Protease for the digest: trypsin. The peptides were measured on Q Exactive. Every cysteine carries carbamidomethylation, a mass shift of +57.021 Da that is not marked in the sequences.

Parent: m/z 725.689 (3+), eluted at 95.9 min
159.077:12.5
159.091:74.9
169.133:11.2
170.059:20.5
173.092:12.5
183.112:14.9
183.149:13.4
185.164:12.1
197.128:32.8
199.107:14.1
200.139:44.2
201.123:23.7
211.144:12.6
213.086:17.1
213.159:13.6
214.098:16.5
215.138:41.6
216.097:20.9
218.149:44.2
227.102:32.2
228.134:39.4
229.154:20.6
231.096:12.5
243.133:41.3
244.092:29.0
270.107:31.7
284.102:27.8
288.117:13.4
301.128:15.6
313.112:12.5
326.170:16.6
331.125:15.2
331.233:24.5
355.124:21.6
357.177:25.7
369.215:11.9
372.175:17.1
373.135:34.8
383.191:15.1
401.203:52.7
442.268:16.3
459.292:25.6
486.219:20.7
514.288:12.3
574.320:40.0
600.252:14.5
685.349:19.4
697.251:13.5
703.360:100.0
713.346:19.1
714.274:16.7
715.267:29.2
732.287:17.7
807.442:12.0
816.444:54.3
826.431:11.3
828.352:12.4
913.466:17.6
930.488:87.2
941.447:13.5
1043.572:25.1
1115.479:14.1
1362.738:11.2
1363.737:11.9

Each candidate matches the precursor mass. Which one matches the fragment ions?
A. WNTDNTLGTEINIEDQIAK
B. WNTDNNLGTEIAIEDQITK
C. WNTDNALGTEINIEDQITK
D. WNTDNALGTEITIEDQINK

Choice A, WNTDNTLGTEINIEDQIAK. b and y ions that find a matching peak: 10 for A, 1 for B, 1 for C and 1 for D.

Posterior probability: 99%
Peak annotations:
m/z 159.077: internal GT
m/z 159.091: W immonium
m/z 197.128: internal TL-H2O
m/z 200.139: y2-H2O
m/z 201.123: y2-NH3
m/z 213.086: internal TE-H2O
m/z 215.138: internal TL
m/z 216.097: internal NT
m/z 218.149: y2
m/z 228.134: internal IN
m/z 231.096: internal TE
m/z 243.133: internal EI
m/z 244.092: internal DQ
m/z 270.107: internal GTE-H2O
m/z 284.102: b2-NH3
m/z 288.117: internal GTE
m/z 301.128: b2
m/z 313.112: internal NTD-H2O
m/z 331.125: internal NTD
m/z 331.233: y3
m/z 355.124: internal EDQ-H2O
m/z 357.177: internal EIN
m/z 373.135: internal EDQ
m/z 401.203: internal LGTE
m/z 442.268: y4-NH3
m/z 459.292: y4
m/z 486.219: internal IEDQ
m/z 574.320: y5
m/z 685.349: y6-H2O
m/z 703.360: y6
m/z 715.267: b6-NH3
m/z 732.287: b6
m/z 816.444: y7
m/z 828.352: b7-NH3
m/z 913.466: y8-NH3
m/z 930.488: y8
m/z 1043.572: y9